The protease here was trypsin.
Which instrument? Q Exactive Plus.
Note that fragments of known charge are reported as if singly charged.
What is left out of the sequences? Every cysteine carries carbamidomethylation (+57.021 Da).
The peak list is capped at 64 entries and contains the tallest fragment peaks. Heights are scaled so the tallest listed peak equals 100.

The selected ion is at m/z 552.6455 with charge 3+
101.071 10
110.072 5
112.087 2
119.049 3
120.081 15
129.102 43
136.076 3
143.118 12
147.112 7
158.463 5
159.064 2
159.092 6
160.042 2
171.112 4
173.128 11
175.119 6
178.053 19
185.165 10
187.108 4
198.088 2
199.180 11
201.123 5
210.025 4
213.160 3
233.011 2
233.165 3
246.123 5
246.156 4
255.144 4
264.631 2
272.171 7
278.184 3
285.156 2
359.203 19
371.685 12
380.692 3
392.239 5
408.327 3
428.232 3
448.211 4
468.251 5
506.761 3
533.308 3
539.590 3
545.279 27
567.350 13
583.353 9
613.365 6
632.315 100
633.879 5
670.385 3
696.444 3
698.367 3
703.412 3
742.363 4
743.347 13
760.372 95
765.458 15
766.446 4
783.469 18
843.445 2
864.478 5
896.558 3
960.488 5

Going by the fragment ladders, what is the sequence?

The neutral mass of the precursor (m/z 552.6455, 3+) is 1654.915 Da.

y ladder (C-terminus first), start = water + proton (19.018):
y1 175.119: +156.101 = R
y2 272.171: +97.052 = P
y3 359.203: +87.032 = S
y4 545.279: +186.076 = W
y5 632.315: +87.036 = S
y6 760.372: +128.057 = Q
y8 960.488: +200.116 = tentatively L/I + S, or T + V, order unknown
End of the y ladder to MH+: 695.43 = a gap, not read here

The b ions, taken from the N-terminus, build up from a proton (1.007):
b2 171.112: +170.105 = tentatively A + V, or G + L/I, order unknown
b ion 583.353: +412.241 = a gap, not read here
b ion 696.444: +113.091 = L/I
b ion 783.469: +87.025 = S
b ion 896.558: +113.089 = L/I

What the steps support is [170.105][412.241]LSLQSWSPR; they leave the rest open. Leu and Ile weigh the same, so both are written L.

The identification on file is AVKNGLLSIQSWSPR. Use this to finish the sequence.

- AV: calculated 170.106, observed 170.105
- KNGL: calculated 412.243, observed 412.241
Peptide mass: 1654.915 Da (calculated).

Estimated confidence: near certain
Annotation:
y5 632.315
y6 760.372
y4 545.279
y3 359.203
b8 783.469
b8-H2O 765.458
y6-NH3 743.347
y6-H2O²⁺ 371.685
a2 143.118
internal LS-CO 173.128
imm Q 101.071
b6 583.353
y2 272.171
imm W 159.092
y1 175.119
b8²⁺ 392.239
y8 960.488
internal LS 201.123
b2 171.112
b8-NH3 766.446
y2-NH3 255.144
y6-H2O 742.363
b7 696.444
b9 896.558
y6²⁺ 380.692
internal NGL 285.156
y4-NH3²⁺ 264.631
imm R-NH3 112.087